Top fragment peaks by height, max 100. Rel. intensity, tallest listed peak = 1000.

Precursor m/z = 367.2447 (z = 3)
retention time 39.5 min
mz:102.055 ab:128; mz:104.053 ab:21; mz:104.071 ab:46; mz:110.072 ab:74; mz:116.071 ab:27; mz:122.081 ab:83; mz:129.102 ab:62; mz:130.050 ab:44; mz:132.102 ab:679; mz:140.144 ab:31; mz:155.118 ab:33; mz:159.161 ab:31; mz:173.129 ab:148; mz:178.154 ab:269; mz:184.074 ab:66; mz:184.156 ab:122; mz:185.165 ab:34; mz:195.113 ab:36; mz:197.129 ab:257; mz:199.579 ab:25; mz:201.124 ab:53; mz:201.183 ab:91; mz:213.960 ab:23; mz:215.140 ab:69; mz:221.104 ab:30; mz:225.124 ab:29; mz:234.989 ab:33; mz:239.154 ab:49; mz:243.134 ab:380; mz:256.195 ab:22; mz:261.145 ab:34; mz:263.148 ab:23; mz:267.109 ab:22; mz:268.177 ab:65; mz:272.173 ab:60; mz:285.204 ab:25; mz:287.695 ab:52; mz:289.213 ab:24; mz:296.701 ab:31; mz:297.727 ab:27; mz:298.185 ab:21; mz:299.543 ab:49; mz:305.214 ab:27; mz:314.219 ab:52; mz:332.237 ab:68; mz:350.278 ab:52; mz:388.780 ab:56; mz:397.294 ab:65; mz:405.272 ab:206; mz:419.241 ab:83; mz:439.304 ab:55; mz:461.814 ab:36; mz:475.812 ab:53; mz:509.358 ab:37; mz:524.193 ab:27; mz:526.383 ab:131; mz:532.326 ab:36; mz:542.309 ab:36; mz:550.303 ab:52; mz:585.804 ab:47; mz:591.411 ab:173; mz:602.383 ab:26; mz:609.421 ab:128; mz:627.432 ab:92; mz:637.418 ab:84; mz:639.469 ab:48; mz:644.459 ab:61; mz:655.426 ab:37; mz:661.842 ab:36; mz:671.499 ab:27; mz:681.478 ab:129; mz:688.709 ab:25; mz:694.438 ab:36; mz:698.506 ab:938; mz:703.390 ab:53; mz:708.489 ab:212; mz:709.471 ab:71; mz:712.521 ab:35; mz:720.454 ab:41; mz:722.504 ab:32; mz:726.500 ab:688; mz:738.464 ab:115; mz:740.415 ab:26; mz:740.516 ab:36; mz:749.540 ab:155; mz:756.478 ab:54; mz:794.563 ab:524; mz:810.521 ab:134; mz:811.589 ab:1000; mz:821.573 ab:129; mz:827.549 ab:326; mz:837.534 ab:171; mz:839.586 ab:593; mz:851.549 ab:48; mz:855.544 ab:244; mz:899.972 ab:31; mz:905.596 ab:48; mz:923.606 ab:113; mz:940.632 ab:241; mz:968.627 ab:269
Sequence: KRLKTVLEL
Probability correct: 99%
Chemical formula: C50H94N14O13
Matched intensity: 51%
Backbone bonds with an ion: 6 of 8
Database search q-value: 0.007
Protein's organism: Homo sapiens
Residues whose order the peaks leave open: K1-R2, L3-K4
Fragment annotation: {"y(1)": 132.102, "y(2)": 261.145, "b(2)": 285.204, "b(4)": 526.383, "b(5)": 627.432, "b(5)^2": 314.219, "b(6)": 726.500, "b(7)": 839.586, "b(8)": 968.627, "y(2)-H2O": 243.134, "b(2)-NH3": 268.177, "b(4)-NH3": 509.358, "b(5)-H2O": 609.421, "b(5)-H2O^2": 305.214, "b(6)-H2O": 708.489, "b(6)-NH3": 709.471, "b(7)-H2O": 821.573, "b(8)-H2O^2": 475.812, "a(6)": 698.506, "a(7)": 811.589, "a(8)": 940.632, "imm E": 102.055}

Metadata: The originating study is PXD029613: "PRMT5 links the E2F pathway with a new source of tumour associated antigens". Taxonomy: Homo sapiens. Recorded for this sample: strain: HCT116; material: colon cancer cells. Protease: none. Acquired on Orbitrap Fusion Lumos.